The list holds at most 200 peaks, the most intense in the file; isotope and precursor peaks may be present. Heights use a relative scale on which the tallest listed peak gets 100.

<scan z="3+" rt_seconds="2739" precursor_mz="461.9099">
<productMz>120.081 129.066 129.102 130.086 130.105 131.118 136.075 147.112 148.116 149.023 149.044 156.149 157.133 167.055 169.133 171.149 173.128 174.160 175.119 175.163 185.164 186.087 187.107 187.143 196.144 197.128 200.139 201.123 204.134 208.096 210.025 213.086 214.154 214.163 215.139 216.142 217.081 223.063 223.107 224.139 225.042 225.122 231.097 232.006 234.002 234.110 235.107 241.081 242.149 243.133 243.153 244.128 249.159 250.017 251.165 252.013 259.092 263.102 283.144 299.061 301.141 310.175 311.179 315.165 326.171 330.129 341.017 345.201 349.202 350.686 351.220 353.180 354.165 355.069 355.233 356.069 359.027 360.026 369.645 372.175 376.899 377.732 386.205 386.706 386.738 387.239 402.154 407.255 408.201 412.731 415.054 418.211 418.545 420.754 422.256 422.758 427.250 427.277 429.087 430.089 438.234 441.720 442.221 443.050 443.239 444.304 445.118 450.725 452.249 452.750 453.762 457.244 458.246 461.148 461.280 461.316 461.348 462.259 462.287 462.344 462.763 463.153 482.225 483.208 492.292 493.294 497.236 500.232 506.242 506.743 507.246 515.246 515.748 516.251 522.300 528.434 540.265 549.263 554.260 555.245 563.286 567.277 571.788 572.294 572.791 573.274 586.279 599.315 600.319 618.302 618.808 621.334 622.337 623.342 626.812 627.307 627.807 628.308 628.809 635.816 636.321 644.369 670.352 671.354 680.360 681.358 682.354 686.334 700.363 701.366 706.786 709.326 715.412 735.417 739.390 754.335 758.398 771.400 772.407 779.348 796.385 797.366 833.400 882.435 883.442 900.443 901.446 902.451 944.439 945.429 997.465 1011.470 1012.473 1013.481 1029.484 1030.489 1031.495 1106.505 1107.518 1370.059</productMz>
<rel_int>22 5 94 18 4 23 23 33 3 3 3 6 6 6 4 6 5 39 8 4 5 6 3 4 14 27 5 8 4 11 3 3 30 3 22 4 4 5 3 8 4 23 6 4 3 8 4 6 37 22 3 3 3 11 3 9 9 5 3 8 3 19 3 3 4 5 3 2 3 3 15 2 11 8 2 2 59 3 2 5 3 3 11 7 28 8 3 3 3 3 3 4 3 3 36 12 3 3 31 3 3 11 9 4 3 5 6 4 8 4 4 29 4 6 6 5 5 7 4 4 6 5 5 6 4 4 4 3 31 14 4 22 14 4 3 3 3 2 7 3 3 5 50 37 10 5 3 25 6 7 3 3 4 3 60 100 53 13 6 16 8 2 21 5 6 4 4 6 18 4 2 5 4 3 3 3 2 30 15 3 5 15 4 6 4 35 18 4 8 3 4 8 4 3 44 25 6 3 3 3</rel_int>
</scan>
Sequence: IQIEEAKDFYK (confidence 99%)
Formula: C64H98N14O20; Monoisotopic mass: 1382.7082 Da; Error: -0.2 ppm; Share of listed intensity explained: 59%; Protein match: Dolichol-phosphate mannosyltransferase subunit 3 (DPM3, A0A1D8PLF1); Residues: 75-85; Order not fixed by the main ion series: K7-D8
Marked peaks: 120.081 [imm F], 129.102 [y1-H2O], 130.086 [y1-NH3], 130.105 [y1-H2O iso1], 136.075 [imm Y], 147.112 [y1], 148.116 [y1 iso1], 200.139 [int(AK)], 214.154 [a2], 215.139 [int(IE-CO)], 216.142 [int(IE-CO) iso1], 224.139 [b2-H2O], 225.122 [b2-NH3], 231.097 [int(EE-CO)], 235.107 [int(DF-CO)], 241.081 [int(EE-H2O)], 242.149 [b2], 243.133 [int(IE)], 243.153 [b2 iso1], 244.128 [int(KD)], 259.092 [int(EE)], 263.102 [int(DF)], 310.175 [y2], 311.179 [y2 iso1], 315.165 [int(AKD)], 330.129 [int(EEA)], 350.686 [y5²⁺], 354.165 [int(IEE-H2O)], 355.233 [b3], 372.175 [int(IEE)], 386.205 [y6²⁺], 386.706 [y6²⁺ iso1], 441.720 [y7-H2O²⁺], 442.221 [y7-H2O²⁺ iso1], 450.725 [y7²⁺], 457.244 [y3], 458.246 [y3 iso1], 500.232 [int(QIEE)], 506.242 [y8-H2O²⁺], 506.743 [y8-H2O²⁺ iso1], 507.246 [y8-H2O²⁺ iso2], 515.246 [y8²⁺], 515.748 [y8²⁺ iso1], 516.251 [y8²⁺ iso2], 554.260 [y4-H2O], 555.245 [y4-NH3], 571.788 [y9²⁺], 572.294 [y9²⁺ iso1], 572.791 [y9²⁺ iso2], 626.812 [y10-H2O²⁺], 627.307 [y10-NH3²⁺], 627.807 [y10-NH3²⁺ iso1], 628.308 [y10-NH3²⁺ iso2], 628.809 [y10-NH3²⁺ iso3], 635.816 [y10²⁺], 636.321 [y10²⁺ iso1], 700.363 [y5], 701.366 [y5 iso1], 771.400 [y6], 772.407 [y6 iso1], 882.435 [y7-H2O], 883.442 [y7-H2O iso1], 900.443 [y7], 901.446 [y7 iso1], 902.451 [y7 iso2], 1011.470 [y8-H2O], 1012.473 [y8-H2O iso1], 1013.481 [y8-H2O iso2], 1029.484 [y8], 1030.489 [y8 iso1], 1031.495 [y8 iso2]

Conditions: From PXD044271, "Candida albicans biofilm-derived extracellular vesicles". Organism: Candida albicans. Recorded for this sample: strain: SC5314; material: biofilm-derived extracellular vesicles; medium: RPMI 1640 with HEPES; time: 48 h biofilm growth. The proteins underwent trypsin digestion. These spectra were measured on Q Exactive HF.